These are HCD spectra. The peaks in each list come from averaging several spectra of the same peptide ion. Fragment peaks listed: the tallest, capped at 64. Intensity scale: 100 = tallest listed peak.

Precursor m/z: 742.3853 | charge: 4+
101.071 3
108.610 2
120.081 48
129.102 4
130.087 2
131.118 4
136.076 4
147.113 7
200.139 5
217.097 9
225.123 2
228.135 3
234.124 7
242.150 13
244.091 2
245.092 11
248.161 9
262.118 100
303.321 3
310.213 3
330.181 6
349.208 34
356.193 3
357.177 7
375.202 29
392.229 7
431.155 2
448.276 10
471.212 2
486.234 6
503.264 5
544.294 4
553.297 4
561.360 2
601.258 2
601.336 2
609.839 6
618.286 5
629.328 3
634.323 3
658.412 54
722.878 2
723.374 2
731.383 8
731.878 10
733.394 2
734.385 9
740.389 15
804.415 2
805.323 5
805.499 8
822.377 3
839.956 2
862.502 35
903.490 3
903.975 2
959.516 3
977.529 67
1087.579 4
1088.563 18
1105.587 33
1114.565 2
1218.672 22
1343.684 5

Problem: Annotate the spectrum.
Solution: immonium Q = 101.071, immonium F = 120.081, y1-H2O = 129.102, y1-NH3 = 130.087, y1 = 147.113, internal NL-CO = 200.139, internal NL = 228.135, internal FN-CO = 234.124, internal LQ = 242.150, internal QD = 244.091, y2 = 248.161, internal FN = 262.118, internal PLV = 310.213, y3 = 349.208, internal NLQ = 356.193, internal LQD = 357.177, internal FNL = 375.202, y4 = 448.276, internal NLQD = 471.212, internal FNLQ = 503.264, y10-H2O 2+ = 544.294, y10 2+ = 553.297, y5 = 561.360, y11 2+ = 609.839, y6 = 658.412, y13-NH3 2+ = 731.878, y13 2+ = 740.389, y8 = 862.502, y9-H2O = 959.516, y9 = 977.529, y10-H2O = 1087.579, y10-NH3 = 1088.563, y10 = 1105.587, y11 = 1218.672

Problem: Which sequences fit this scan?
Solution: {"TGTGTLSIFGHQMRFNLQDGFPLVTTK": "almost certain"}